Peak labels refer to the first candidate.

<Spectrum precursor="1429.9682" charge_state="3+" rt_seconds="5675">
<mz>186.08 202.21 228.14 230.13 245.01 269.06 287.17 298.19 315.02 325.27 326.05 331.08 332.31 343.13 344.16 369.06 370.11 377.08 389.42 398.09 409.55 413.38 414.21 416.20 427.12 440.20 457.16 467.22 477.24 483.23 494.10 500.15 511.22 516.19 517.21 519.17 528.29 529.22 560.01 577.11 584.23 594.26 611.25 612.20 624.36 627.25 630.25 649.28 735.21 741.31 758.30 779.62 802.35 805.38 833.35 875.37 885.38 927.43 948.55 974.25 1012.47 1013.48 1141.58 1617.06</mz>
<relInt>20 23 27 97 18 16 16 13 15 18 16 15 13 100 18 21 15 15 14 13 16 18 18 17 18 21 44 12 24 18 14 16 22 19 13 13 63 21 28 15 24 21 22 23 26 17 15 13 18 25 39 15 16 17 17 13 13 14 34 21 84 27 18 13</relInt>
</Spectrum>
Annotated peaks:
y4 477.24
y5 624.36
y8 1012.47
y9 1141.58
b2 230.13
b3 343.13
b4 457.16
b5 528.29
b8 833.35
b3-H2O 325.27
b4-NH3 440.20
b5-NH3 511.22
b6-H2O 611.25
b6-NH3 612.20
b7-H2O 758.30
a2 202.21
a8 805.38
b5 13C 529.22
y8 13C 1013.48
Potential peptides:
1. NDINATFGSAPSIDLYNNYHPEYFAFGGAEPYQM[+15.9949]NESK 90%
Mods: oxidation on M34
Molecular formula: C192H267N47O64S
Matched intensity: 48%
Cleavages seen: 9 of 37
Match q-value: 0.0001

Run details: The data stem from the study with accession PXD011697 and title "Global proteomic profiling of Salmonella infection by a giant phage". Origin (species): Salmonella phage SPN3US. Sample details: material: cells; medium: M9CA medium with glucose. The proteins underwent trypsin digestion. These spectra were measured on Orbitrap Fusion Lumos. Fragments were measured at unit resolution, so match them within 0.5 m/z.